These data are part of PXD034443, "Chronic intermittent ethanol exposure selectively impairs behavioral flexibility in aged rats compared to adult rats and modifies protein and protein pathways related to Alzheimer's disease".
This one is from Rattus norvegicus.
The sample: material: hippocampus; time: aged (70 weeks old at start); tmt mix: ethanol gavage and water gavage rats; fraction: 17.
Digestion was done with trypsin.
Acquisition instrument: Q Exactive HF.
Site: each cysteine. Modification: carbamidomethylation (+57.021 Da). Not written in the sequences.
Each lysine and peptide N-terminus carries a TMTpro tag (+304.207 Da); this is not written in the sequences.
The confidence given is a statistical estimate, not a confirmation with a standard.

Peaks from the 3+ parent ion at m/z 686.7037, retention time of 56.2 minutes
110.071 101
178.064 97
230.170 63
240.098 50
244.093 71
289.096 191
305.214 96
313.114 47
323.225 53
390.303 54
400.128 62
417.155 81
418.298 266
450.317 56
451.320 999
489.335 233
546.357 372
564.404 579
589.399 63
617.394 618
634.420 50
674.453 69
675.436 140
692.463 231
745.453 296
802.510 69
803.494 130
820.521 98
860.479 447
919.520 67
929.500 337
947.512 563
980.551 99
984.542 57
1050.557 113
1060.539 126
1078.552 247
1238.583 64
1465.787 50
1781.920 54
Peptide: LAGAQDSMCQQIK (0.99)
Modifications: only the fixed ones | Chemical formula: C74[13C]14H150N20[15N]4O27S2 | Theoretical neutral mass: 2057.0895 Da | Share of listed intensity explained: 90% | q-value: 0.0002 | Observed mass: 2057.089 Da
Fragment ions: y1 = 451.320, b4 = 617.394, y2 = 564.404, b7 = 947.512, b6 = 860.479, b3 = 546.357, b7-H2O = 929.500, b5 = 745.453, b1 = 418.298, b8 = 1078.552, b2 = 489.335, y3 = 692.463, CQ internal = 289.096, y3-NH3 = 675.436, y4-NH3 = 803.494, b8-H2O = 1060.539, a8 = 1050.557, y5 = 980.551, y4 = 820.521, intact tag = 305.214, CQQ internal = 417.155, QD internal = 244.093, y3-H2O = 674.453, y4-H2O = 802.510, a7 = 919.520, b9 = 1238.583, a4 = 589.399, a1 = 390.303